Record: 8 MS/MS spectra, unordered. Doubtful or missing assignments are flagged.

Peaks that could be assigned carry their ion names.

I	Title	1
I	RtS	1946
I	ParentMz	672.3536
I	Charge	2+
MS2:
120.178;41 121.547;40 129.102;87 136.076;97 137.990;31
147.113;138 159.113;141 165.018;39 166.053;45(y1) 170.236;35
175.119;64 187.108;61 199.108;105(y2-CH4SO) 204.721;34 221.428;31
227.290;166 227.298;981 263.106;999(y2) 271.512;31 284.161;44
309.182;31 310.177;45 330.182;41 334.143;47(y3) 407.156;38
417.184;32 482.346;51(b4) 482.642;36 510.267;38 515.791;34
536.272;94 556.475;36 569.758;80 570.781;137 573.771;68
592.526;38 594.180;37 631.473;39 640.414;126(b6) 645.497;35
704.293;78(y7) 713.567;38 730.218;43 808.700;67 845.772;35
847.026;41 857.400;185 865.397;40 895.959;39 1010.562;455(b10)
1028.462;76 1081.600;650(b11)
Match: RVIISAPSADAPM(ox)
Confidence in the match: 70%

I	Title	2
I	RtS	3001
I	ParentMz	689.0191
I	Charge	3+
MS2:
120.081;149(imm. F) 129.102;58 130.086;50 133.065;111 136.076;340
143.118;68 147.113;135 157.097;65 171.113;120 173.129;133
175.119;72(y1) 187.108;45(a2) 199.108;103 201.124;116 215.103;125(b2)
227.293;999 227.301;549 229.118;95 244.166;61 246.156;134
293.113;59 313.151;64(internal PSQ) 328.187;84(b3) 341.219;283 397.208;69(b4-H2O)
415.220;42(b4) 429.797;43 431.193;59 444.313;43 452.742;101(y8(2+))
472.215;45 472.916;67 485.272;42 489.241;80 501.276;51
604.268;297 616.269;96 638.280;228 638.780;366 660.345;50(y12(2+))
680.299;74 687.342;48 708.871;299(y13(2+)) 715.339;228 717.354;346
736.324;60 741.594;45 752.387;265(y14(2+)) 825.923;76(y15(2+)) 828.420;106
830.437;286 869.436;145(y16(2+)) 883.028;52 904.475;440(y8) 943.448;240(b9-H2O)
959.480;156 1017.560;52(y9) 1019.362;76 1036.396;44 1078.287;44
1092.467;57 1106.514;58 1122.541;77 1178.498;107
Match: VDLSFSPSQSLP(ox)ASHAHLR
Confidence in the match: 60%
Not ruled out: VDLSFSPSQSLPASH(ox)AHLR, 5%; VDLSFSPSQSLPASHAH(ox)LR, 5%
The peaks do not settle the modification site.

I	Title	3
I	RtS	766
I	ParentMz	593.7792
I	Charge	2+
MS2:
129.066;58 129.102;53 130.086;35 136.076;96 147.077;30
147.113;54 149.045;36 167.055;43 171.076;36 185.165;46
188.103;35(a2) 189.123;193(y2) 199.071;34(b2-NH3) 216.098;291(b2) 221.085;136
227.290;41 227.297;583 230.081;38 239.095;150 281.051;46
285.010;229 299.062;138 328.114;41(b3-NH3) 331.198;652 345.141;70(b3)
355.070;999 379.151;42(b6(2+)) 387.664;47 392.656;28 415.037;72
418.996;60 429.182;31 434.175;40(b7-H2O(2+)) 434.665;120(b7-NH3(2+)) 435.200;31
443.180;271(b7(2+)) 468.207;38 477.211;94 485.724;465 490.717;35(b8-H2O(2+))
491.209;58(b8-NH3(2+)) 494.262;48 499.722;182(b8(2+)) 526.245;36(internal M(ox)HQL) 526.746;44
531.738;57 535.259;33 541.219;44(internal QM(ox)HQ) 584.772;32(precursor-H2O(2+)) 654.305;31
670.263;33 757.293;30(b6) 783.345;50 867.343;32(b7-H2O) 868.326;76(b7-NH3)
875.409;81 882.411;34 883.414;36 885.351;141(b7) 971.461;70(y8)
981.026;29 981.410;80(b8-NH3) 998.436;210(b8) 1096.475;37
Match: TNEQM(ox)HQLVA
Confidence in the match: 98%
PTMs: oxidation on M5; Order not fixed by the main ion series: T1-N2, Q4-H6, V9-A10

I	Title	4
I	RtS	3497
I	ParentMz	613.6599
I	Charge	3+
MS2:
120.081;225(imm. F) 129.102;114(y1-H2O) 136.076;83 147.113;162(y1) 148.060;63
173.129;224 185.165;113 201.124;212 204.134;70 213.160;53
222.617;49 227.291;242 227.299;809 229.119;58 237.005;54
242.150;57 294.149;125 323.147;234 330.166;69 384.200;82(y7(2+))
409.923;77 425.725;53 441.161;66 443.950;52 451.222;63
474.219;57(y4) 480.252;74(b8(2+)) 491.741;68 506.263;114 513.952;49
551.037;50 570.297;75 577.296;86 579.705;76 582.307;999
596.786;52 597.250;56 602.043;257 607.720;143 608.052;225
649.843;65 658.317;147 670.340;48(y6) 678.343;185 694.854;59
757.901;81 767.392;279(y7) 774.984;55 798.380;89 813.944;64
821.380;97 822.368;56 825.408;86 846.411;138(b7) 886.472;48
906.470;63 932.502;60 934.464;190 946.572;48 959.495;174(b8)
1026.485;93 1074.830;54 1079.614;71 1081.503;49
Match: FRIEDANLIPPVPDDK
Confidence in the match: 90%
PTMs: none; Order not fixed by the main ion series: F1-N7, P11-V12, P13-D15

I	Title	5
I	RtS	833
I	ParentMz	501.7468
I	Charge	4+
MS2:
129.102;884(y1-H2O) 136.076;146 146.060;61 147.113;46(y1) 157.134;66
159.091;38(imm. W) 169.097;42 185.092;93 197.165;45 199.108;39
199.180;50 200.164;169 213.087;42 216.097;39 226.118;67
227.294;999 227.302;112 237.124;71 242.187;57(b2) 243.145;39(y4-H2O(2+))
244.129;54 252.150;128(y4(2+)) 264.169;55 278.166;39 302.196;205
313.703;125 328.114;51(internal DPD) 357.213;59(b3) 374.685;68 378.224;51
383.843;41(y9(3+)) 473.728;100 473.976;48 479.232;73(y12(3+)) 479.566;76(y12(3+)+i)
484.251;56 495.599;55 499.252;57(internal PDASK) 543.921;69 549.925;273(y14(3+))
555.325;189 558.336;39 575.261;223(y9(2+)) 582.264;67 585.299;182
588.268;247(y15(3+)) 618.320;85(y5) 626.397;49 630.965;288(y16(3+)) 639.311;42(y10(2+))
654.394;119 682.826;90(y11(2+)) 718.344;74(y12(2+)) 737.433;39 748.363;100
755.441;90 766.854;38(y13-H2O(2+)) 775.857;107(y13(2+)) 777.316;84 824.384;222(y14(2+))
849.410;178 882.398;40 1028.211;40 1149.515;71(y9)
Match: IKDPDASKPEDW(kyn)DERAK
Confidence in the match: 85%
PTMs: oxidation to kynurenine on W12; Order not fixed by the main ion series: P9-W12, E14-A16

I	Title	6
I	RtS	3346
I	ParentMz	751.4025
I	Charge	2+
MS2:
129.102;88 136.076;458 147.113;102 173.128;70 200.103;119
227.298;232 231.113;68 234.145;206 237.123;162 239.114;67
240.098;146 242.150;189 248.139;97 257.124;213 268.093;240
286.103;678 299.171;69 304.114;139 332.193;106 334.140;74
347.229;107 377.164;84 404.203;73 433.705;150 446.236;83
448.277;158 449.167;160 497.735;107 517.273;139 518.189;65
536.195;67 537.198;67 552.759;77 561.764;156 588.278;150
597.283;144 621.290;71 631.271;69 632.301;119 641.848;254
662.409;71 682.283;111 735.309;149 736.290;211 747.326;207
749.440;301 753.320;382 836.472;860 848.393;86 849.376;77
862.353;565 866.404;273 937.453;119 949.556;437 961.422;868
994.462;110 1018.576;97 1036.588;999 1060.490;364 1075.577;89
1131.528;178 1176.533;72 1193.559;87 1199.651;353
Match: unassigned

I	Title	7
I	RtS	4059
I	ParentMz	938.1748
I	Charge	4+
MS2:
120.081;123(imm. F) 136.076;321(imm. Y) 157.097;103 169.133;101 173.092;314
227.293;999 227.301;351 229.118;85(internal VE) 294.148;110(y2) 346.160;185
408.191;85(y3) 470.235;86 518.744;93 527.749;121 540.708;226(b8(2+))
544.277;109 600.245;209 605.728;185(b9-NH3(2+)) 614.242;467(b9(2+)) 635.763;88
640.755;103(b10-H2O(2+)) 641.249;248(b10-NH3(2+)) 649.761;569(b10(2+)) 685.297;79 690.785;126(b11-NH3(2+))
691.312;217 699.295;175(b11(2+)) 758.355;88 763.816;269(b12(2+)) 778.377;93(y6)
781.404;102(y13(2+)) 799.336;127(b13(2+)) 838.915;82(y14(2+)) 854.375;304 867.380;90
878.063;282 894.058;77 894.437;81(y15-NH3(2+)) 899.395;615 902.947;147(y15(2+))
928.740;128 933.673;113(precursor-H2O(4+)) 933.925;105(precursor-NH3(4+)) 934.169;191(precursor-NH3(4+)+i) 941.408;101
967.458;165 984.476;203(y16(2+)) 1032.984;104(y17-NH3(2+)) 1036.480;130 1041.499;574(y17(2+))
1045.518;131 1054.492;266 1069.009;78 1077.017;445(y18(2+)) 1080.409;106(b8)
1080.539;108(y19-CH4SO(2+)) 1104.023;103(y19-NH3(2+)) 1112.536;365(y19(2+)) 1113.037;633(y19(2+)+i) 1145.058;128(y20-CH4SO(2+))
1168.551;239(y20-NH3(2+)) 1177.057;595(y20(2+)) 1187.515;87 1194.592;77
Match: QMREM(diox)EENFAVEAANYQDTIGRLQDEIQNM(ox)K
Confidence in the match: 20%
Not ruled out: QM(diox)REMEENFAVEAANYQDTIGRLQDEIQNM(ox)K, 15%
The peaks do not settle the modification site.

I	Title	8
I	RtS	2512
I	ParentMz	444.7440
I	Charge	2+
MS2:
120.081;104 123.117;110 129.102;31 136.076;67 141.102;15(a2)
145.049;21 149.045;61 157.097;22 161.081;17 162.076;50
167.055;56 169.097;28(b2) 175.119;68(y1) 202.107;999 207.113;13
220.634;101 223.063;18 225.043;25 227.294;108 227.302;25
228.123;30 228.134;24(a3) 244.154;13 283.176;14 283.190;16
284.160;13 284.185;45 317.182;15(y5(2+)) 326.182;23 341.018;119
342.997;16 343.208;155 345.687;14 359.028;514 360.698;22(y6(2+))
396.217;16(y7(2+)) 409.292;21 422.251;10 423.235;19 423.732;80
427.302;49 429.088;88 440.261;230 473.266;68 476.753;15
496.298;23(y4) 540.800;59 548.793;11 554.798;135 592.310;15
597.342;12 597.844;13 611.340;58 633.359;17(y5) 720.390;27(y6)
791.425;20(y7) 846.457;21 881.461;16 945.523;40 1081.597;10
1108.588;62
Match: PASHAHLR
Confidence in the match: 80%

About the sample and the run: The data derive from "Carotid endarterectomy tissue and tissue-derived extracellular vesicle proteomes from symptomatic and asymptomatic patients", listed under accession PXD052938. Species sampled: Homo sapiens. Carotid endarterectomy specimens from symptomatic and asymptomatic patients were dissected into the maximally diseased plaque zone and adjacent marginal zones. Extracellular vesicles were isolated from each region and profiled by label-free proteomics alongside a subset of intact tissues. The aim is to see how the plaque vesicle proteome differs by symptom status and tissue region. Tissue was pulverised and extracted in RIPA buffer. EVs were isolated by collagenase digestion, size exclusion chromatography and density gradient ultracentrifugation. Digestion used the PreOmics iST kit (Lys-C/trypsin). Label-free LC-MS/MS was run on an Orbitrap Exploris 480. Cleaved with trypsin. Fragmentation: HCD; instrument: Orbitrap Exploris 480.